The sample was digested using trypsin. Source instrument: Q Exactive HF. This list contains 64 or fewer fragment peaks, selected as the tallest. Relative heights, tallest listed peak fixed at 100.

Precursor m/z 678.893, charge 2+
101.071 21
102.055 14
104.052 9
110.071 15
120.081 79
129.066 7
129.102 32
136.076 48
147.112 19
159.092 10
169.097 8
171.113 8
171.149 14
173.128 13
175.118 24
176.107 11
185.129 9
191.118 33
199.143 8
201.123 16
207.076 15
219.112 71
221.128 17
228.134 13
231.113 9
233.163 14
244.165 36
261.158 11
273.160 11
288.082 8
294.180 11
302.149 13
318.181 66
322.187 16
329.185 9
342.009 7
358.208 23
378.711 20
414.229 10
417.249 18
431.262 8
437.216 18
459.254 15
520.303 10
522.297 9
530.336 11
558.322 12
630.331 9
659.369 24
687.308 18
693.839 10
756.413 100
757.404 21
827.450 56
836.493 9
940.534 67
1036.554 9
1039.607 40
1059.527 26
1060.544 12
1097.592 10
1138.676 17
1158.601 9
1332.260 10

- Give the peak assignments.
  y1 175.118, y4 522.297, y5 659.369, y6 756.413, y6++ 378.711, y7 827.450, y7++ 414.229, y8 940.534, y9 1039.607, y9++ 520.303, y10 1138.676, b2 219.112, b3 318.181, b4 417.249, b5 530.336, y3-NH3 358.208, a2 191.118, internal AP 169.097, internal VV-CO 171.149, internal LS-CO 173.128, internal LA 185.129, internal VV 199.143, internal LS 201.123, internal FL-CO 233.163, internal FL 261.158, imm(H) 110.071, imm(F) 120.081

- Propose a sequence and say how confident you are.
  AFVVLAPHFLSR
Estimated probability: 99%

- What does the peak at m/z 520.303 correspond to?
  The signal at m/z 520.303 is annotated y9++: the last 9 residues (VLAPHFLSR), charge 2+.

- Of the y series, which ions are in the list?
  y1, y4, y5, y6, y7, y8, y9 and y10.

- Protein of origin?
  medium-chain acyl-CoA ligase (ACSM2B, A0AAA9T6J3), residues 508 to 519; number of other genes with the same peptide: 1.